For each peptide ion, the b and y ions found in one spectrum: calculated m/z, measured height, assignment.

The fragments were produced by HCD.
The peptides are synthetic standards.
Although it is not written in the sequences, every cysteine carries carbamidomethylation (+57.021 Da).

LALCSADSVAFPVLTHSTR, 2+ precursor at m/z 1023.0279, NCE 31
175.119	13	y1
185.128	13	b2
298.213	10	b3
363.199	9	y3
458.243	5	b4
500.258	19	y4
601.305	20	y5
714.389	14	y6
731.339	6	b7
874.425	6	y16(2+)
910.510	100	y8
917.440	4	b9
930.967	4	y17(2+)
966.486	6	y18(2+)
1057.579	43	y9
1128.616	83	y10
1314.716	26	y12
1429.743	22	y13
1500.781	15	y14
1587.812	25	y15
1747.843	5	y16

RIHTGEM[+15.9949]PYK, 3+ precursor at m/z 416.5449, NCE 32
147.113	100	y1
204.129	30	b3(2+)
254.653	8	b4(2+)
270.192	23	b2
283.164	16	b5(2+)
310.176	8	y2
347.685	69	b6(2+)
421.203	85	b7(2+)
508.299	7	b4
694.363	17	b6
841.398	19	b7

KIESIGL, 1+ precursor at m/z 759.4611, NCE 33
132.102	5	y1
189.123	27	y2
242.186	34	b2
302.207	33	y3
371.229	84	b3
389.239	7	y4
458.261	54	b4
518.282	17	y5
571.345	100	b5
628.366	22	b6
631.366	4	y6

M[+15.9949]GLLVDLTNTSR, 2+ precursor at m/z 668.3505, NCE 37
175.119	10	y1
205.064	54	b2
262.151	5	y2
318.148	100	b3
363.199	3	y3
431.232	6	b4
477.242	6	y4
530.301	1	b5
578.289	13	y5
645.328	1	b6
691.373	38	y6
806.400	42	y7
905.469	37	y8
1018.553	35	y9
1131.637	3	y10
1188.658	3	y11

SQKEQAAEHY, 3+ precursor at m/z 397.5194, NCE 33
182.081	24	y1
216.098	23	b2
260.114	5	y4(2+)
319.140	100	y2
448.183	28	y3
473.235	9	b4
488.230	11	y8(2+)
519.220	46	y4
590.257	32	y5
601.294	5	b5
718.315	7	y6
847.358	21	y7

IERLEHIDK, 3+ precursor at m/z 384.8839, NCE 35
147.113	100	y1
256.645	17	y4(2+)
262.140	98	y2
389.714	59	b6(2+)
399.235	28	b3
455.759	17	y7(2+)
503.769	15	b8(2+)
512.283	18	y4
520.280	78	y8(2+)
641.362	70	b5
778.421	57	b6

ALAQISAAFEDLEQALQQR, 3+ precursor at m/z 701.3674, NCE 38
175.119	39	y1
185.128	11	b2
303.178	44	y2
431.236	61	y3
544.320	76	y4
584.340	39	b6
615.357	77	y5
655.377	55	b7
726.414	100	b8
743.416	86	y6
872.458	72	y7
873.483	50	b9
985.543	22	y8
1100.569	29	y9
1117.552	38	b11

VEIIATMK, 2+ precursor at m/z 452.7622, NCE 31
147.113	21	y1
229.118	100	b2
278.153	24	y2
338.707	1	y6(2+)
342.202	11	b3
379.201	42	y3
450.238	57	y4
563.322	49	y5
676.406	99	y6
805.449	44	y7

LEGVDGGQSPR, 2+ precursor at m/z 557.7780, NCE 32
175.119	2	y1
243.134	76	b2
272.172	11	y2
272.646	1	y5(2+)
300.155	52	b3
301.156	6	y6(2+)
358.670	3	y7(2+)
359.204	13	y3
399.224	4	b4
408.204	2	y8(2+)
436.715	1	y9(2+)
487.262	4	y4
501.236	2	y10(2+)
514.251	3	b5
544.284	11	y5
601.305	59	y6
628.294	1	b7
716.332	100	y7
756.352	1	b8
815.401	10	y8
872.422	96	y9
1001.465	12	y10

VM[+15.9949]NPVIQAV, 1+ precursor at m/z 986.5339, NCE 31
247.111	48	b2
361.154	100	b3
458.207	34	b4
557.275	49	b5
626.387	24	y6
670.359	26	b6

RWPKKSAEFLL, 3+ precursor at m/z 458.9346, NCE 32
132.102	65	y1
245.186	8	y2
343.188	17	b2
348.719	1	b5(2+)
392.235	1	b6(2+)
427.753	5	b7(2+)
440.240	1	b3
492.275	24	b8(2+)
521.297	3	y4
565.809	100	b9(2+)
568.335	11	b4
622.351	38	b10(2+)
696.430	7	b5
783.462	1	b6
854.500	3	b7
983.542	6	b8
1130.611	1	b9

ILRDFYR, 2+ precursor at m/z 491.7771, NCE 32
175.119	100	y1
227.175	16	b2
338.182	8	y2
378.693	17	y5(2+)
383.277	16	b3
435.235	24	y6(2+)
485.251	99	y3
498.303	86	b4
600.278	51	y4
645.372	42	b5
756.379	2	y5
808.435	47	b6

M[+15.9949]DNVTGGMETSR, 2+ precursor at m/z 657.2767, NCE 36
175.119	22	y1
262.151	6	y2
263.070	50	b2
363.199	12	y3
377.113	31	b3
476.181	13	b4
492.241	5	y4
623.282	5	y5
680.303	16	y6
737.325	54	y7
838.372	100	y8
937.441	23	y9
1051.484	18	y10
1166.511	6	y11